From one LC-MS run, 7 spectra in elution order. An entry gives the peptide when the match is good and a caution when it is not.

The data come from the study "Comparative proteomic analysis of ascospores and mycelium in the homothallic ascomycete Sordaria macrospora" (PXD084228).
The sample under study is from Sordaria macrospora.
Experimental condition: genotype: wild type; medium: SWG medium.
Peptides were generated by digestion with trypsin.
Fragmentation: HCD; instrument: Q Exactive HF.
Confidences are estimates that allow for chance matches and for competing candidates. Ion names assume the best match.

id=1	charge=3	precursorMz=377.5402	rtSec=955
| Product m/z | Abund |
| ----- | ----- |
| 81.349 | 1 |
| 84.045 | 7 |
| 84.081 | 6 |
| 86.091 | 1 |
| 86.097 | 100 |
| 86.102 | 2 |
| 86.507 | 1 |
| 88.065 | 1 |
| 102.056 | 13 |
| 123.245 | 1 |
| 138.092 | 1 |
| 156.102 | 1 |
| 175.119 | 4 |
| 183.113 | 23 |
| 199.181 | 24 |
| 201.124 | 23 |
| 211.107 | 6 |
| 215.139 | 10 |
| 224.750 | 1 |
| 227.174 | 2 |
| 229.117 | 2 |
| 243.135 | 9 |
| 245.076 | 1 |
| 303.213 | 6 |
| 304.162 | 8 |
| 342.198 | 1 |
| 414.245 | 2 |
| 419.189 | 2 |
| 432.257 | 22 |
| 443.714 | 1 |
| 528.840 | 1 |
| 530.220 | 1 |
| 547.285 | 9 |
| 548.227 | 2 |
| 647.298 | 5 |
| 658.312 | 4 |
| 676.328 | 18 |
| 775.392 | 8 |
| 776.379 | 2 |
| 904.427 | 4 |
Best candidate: no reliable match

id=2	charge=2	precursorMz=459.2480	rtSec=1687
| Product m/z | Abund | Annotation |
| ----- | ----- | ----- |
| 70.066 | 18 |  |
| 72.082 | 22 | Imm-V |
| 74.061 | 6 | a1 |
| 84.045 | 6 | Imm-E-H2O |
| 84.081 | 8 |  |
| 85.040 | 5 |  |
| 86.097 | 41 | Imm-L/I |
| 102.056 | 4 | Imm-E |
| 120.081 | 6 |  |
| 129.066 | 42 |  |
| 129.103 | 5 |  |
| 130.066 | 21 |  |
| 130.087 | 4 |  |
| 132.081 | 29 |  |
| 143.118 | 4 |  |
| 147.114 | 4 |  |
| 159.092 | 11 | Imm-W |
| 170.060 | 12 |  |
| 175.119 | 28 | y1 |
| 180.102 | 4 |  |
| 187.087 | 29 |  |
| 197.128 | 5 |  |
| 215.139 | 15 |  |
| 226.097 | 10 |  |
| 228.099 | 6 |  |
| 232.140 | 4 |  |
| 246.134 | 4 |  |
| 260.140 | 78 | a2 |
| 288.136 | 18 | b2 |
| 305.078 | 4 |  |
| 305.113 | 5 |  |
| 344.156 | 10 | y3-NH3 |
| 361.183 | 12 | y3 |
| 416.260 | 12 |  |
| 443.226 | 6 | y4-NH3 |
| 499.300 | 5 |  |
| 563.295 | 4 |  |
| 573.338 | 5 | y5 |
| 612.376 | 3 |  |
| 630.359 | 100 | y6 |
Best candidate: TWGIVGER
Probability: 70%

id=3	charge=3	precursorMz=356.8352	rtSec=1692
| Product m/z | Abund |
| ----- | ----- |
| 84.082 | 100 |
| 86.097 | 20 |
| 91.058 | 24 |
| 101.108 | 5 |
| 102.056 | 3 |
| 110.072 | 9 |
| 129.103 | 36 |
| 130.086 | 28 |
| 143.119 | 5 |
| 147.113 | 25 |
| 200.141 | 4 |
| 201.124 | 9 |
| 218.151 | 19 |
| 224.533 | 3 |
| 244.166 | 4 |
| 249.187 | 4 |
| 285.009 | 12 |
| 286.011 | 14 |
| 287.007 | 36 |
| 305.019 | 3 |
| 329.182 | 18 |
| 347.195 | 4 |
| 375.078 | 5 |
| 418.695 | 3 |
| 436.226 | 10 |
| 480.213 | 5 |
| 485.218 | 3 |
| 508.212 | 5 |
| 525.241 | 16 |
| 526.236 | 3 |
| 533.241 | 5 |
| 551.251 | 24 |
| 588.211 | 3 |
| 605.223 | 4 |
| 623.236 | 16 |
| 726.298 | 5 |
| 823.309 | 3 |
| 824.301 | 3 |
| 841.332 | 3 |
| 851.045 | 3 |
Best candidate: no confident match

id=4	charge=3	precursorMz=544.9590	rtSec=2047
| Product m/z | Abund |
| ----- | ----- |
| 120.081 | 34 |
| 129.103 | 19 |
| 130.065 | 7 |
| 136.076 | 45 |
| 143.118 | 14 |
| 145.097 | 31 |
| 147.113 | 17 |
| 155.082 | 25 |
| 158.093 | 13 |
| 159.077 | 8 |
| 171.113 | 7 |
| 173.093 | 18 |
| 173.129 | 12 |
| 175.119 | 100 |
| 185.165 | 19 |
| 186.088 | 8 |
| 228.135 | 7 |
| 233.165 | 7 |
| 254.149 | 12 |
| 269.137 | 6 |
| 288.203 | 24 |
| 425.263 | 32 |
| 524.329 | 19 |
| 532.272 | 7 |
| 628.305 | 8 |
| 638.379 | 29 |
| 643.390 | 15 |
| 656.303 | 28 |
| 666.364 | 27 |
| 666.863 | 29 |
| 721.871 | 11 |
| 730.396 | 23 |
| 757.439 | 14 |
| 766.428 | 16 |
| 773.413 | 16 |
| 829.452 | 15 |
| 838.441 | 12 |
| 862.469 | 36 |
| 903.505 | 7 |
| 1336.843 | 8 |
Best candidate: not identified

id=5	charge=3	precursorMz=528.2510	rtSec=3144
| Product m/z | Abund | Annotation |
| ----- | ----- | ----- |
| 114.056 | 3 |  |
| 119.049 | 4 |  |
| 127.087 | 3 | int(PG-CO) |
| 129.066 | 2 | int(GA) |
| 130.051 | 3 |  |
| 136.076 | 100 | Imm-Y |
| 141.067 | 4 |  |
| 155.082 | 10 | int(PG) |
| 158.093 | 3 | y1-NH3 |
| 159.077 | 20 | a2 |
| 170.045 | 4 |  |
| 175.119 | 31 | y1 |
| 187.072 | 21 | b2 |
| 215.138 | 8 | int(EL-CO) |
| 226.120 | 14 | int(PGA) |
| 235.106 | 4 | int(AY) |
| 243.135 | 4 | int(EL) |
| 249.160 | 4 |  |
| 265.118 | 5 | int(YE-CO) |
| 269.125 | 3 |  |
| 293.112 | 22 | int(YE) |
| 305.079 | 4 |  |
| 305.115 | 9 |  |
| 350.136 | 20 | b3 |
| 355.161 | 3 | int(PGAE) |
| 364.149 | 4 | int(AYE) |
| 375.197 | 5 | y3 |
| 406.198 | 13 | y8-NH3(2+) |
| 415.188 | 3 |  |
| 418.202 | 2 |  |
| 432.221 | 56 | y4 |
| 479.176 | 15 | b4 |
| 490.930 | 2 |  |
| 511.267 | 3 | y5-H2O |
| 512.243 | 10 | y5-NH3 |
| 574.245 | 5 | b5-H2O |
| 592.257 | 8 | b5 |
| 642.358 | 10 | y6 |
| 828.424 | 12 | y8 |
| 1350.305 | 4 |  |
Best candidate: DAYELYGELPGAER
Probability: 99%
Chemical formula: C70H103N17O25
Precursor mass error: +0.0 ppm
Taxon: Sordaria macrospora

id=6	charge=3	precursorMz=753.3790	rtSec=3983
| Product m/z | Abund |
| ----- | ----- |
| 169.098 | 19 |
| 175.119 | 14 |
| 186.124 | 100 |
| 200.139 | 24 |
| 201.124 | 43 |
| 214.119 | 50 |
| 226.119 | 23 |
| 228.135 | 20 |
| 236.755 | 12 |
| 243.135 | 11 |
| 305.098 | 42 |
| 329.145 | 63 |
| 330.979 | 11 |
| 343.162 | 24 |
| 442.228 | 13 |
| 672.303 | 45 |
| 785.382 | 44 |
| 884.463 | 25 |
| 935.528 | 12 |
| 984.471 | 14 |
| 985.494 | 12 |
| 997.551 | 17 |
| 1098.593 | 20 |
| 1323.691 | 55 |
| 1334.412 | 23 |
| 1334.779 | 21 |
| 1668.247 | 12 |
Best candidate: unidentified

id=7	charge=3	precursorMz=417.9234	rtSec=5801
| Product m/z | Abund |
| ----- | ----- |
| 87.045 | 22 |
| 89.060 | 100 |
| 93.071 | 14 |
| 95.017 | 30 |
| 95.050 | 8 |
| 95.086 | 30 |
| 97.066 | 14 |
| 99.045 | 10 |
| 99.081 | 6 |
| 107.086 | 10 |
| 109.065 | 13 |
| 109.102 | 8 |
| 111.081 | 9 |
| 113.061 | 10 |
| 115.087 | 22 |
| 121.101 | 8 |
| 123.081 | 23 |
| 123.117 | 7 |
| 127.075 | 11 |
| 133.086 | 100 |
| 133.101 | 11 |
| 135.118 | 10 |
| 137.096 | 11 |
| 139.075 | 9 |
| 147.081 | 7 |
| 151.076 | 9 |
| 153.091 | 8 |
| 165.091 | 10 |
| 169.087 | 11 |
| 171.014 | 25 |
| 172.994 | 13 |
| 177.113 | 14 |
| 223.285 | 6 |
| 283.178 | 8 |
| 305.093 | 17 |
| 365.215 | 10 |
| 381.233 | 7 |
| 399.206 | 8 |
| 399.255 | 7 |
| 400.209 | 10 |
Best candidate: no peptide assigned